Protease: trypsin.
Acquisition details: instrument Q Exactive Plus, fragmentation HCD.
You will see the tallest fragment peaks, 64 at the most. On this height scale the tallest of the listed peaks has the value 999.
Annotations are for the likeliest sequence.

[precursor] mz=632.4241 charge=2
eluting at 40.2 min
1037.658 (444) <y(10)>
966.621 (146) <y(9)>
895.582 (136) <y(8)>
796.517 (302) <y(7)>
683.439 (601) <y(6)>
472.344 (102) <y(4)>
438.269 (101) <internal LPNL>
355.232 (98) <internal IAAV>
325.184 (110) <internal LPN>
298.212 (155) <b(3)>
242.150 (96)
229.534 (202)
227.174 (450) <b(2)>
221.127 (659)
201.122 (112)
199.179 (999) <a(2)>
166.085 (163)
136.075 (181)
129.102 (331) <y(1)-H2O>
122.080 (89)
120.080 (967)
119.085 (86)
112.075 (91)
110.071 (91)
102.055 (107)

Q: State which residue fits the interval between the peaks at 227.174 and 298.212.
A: It works out to 71.038, which fits alanine (A) (residue mass 71.037).

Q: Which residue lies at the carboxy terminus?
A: K = lysine.

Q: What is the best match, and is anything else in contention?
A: LIAAVLPNLLVK 0.99

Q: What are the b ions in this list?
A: b2 and b3.